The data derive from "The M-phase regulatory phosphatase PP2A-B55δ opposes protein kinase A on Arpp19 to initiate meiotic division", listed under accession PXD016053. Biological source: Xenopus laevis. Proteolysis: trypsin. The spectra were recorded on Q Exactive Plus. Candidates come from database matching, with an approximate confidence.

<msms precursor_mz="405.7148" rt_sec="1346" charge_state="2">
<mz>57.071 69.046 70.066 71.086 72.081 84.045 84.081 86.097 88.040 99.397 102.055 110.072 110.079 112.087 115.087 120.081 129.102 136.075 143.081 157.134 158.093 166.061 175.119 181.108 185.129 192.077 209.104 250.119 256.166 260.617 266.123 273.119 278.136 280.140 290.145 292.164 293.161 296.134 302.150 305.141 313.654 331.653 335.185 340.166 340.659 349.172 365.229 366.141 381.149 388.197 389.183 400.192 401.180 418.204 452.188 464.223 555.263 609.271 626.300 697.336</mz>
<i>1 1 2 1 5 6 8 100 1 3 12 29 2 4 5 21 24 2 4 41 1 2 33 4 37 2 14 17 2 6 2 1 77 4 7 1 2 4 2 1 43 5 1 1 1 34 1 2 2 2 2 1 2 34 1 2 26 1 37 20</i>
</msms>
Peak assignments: y1 = 175.119, y2 = 290.145, y3 = 418.204, y4 = 555.263, y4 2+ = 278.136, y5 = 626.300, y5 2+ = 313.654, y6 = 697.336, y6 2+ = 349.172, b2 = 185.129, b3 = 256.166, y1-NH3 = 158.093, y2-NH3 = 273.119, y3-H2O = 400.192, y3-NH3 = 401.180, y5-NH3 = 609.271, y5-NH3 2+ = 305.141, y6-H2O 2+ = 340.166, y6-NH3 2+ = 340.659, a2 = 157.134, int(AA-CO) = 115.087, int(AA) = 143.081, int(AH-CO) = 181.108, int(AH) = 209.104, int(HQ) = 266.123, int(AAH) = 280.140, int(HQD) = 381.149, int(AHQD) = 452.188, Q-NH3 immonium = 84.045, L/I immonium = 86.097, D immonium = 88.040, H immonium = 110.072, R-NH3 immonium = 112.087
Top hit: IAAHQDR
Estimated probability: 0.50
Other possibilities: LAAHQDR - 0.50
These differ only by I and L, which have the same mass.
Precursor neutral mass: 809.415 Da